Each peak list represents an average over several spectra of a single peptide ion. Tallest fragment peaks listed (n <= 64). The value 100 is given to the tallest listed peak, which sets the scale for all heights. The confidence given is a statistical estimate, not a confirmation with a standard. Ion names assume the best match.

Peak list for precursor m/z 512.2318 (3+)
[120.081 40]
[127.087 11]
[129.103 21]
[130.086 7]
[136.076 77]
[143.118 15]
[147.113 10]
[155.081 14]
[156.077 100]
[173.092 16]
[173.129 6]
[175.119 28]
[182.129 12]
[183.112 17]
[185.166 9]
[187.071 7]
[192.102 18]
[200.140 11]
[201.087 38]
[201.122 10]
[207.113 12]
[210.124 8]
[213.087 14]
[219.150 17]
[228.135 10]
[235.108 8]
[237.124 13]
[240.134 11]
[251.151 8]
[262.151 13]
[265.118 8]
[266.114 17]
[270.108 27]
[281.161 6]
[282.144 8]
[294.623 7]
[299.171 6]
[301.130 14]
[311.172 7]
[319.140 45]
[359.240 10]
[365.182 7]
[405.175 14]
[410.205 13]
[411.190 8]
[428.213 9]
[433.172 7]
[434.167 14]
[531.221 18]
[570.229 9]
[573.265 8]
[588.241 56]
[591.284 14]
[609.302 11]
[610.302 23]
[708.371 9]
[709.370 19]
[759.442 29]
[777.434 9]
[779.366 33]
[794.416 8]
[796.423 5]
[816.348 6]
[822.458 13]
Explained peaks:
127.09: int GP-CO
136.08: Y immonium
155.08: int GP
156.08: y1
173.09: int AE-CO
187.07: int AD
200.14: a2
201.09: int AE
207.11: int YA-CO
210.12: b2-H2O
213.09: int PD
228.14: b2
235.11: int YA
266.11: y4²⁺
270.11: int GPD
281.16: b3-H2O
282.14: b3-NH3
294.62: y5²⁺
299.17: b3
301.13: y2-H2O
319.14: y2
410.21: b4-H2O
411.19: b4-NH3
428.21: b4
433.17: int GPDY
434.17: y3
531.22: y4
570.23: y5-H2O
573.27: b5-H2O
588.24: y5
591.28: b5
816.35: b8-H2O
Putative peptide: QVAEYADGIGPDYH
Reliability: 99%
Also possible: none close
Molecular formula: C68H95N17O24
Intensity explained: 57%

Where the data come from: Species sampled: Escherichia coli. Method used for fragmentation: HCD.